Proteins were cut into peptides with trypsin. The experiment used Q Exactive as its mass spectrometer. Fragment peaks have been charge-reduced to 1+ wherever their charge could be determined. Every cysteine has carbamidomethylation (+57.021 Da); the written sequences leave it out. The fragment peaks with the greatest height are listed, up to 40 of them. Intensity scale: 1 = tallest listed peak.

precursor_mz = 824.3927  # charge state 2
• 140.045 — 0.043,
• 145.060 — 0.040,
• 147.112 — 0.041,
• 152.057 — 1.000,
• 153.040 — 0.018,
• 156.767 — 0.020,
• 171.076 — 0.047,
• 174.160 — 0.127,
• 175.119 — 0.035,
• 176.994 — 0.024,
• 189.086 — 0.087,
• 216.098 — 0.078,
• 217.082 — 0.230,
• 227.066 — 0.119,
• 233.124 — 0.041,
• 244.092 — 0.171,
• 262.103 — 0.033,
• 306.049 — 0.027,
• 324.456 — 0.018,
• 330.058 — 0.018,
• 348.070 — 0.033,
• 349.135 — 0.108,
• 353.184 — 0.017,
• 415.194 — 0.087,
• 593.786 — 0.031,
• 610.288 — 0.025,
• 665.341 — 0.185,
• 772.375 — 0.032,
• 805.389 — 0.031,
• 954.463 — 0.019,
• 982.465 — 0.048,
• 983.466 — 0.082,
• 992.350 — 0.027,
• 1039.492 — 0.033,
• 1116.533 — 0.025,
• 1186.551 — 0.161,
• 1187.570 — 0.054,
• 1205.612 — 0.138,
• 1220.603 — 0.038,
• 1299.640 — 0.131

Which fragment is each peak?
m/z 262.103: y2 +EN
m/z 349.135: y3 +S
m/z 145.060: b2 +SG
m/z 216.098: b3 +A
m/z 415.194: b5 +QA
m/z 665.341: b7 +IH
m/z 982.465: b10 +PGY
m/z 1039.492: b11 +G
m/z 1186.551: b12 +F
m/z 593.786: b12^2+
m/z 1299.640: b13 +L
m/z 244.092: y2-H2O

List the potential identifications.
SGAQAIHPGYGFLSEN (99%)

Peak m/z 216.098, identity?
The peak at m/z 216.098 belongs to b3, i.e. the first 3 residues (SGA), charge 1+.

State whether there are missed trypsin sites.
It has none.